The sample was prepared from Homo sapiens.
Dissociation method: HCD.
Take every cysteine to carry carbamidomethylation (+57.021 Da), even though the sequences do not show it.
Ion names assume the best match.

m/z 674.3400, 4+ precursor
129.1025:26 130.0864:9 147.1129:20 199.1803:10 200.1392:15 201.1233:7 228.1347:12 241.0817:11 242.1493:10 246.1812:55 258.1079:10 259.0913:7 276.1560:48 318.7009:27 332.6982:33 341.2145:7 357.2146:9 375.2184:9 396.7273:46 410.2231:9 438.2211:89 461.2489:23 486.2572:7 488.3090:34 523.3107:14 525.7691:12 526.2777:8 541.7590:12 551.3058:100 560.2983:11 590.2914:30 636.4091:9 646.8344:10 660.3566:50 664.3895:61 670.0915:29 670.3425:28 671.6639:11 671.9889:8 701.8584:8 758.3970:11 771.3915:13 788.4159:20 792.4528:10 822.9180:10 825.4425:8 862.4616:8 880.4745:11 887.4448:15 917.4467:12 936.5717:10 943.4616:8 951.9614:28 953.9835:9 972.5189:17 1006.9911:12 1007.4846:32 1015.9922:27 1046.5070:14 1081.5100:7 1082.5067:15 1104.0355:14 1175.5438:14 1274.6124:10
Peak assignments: b5 at 551.3058; b4 at 438.2211; b6 at 664.3895; y2 at 246.1812; y6 at 660.3566; b5++ at 276.1560; b7++ at 396.7273; y4 at 488.3090; b6++ at 332.6982; y17-NH3++ at 1007.4846; b10++ at 590.2914; p-NH3++++ at 670.0915; p-NH3++++ 13C at 670.3425; y16++ at 951.9614; y17++ at 1015.9922; y1-H2O at 129.1025; b8++ at 461.2489; y1 at 147.1129; y7 at 788.4159; y15++ at 887.4448; y9 at 1046.5070; y10 at 1175.5438; b19++ at 1104.0355; a5 at 523.3107; y7-NH3 at 771.3915; y17-H2O++ at 1006.9911; b9++ at 525.7691; y13++ at 758.3970; EE-H2O internal at 241.0817; b11++ at 646.8344; y11 at 1274.6124; y14++ at 822.9180; IQ internal at 242.1493; b7 at 792.4528; QE internal at 258.1079; y3-H2O at 357.2146; y1-NH3 at 130.0864; b16++ at 953.9835; a4 at 410.2231; y12++ at 701.8584; EE internal at 259.0913; KVEE internal at 486.2572
Peptide call: RGSHLIQEEEIKVEEEQGDIEVK [probable, 90%]
Formula: C114H188N32O43; Monoisotopic mass: 2693.3508 Da; Precursor error: -7.4 ppm; Explained intensity: 81%; Bonds covered: 16 of 22; Measured neutral mass: 2693.331 Da